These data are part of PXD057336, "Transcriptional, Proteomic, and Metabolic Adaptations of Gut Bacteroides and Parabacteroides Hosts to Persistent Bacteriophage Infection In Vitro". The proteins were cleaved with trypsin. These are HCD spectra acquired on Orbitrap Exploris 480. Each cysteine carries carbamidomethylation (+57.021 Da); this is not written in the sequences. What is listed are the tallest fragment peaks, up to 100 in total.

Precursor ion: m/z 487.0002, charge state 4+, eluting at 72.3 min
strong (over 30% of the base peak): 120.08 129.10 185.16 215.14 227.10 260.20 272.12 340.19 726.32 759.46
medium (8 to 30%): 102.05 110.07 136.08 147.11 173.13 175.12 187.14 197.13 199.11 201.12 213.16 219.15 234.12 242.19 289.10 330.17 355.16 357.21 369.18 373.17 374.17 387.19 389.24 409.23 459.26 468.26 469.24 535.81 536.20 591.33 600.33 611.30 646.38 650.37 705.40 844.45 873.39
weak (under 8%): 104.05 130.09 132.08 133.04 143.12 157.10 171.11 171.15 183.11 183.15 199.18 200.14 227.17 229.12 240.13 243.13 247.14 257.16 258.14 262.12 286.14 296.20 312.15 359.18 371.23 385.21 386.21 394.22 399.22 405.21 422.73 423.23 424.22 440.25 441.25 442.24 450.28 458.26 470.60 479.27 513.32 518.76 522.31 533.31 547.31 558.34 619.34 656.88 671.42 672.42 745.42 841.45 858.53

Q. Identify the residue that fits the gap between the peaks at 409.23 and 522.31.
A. The step is 113.08; leucine or isoleucine (L/I) has residue mass 113.08 and matches it.

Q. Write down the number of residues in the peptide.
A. Residue count: 17.

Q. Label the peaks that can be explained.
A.
  175.12 y1
  409.23 y3
  522.31 y4
  650.37 y6
  394.22 y7^2
  844.45 y8
  422.73 y8^2
  479.27 y9^2
  535.81 y10^2
  600.33 y11^2
  656.88 y12^2
  705.40 y13^2
  470.60 y13^3
  262.12 b2
  536.20 b4
  591.33 y11-H2O^2
  234.12 a2
  102.05 Imm-E
  110.07 Imm-H
  120.08 Imm-F
  133.04 Imm-C(cam)

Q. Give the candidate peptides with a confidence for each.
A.
1) NFNCPIELLGHGALPHR (0.99)

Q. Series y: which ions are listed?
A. y1, y3, y4, y6, y7, y8, y9, y10, y11, y12 and y13.

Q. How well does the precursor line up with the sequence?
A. Error -3.7 ppm vs. calculated m/z 487.0020.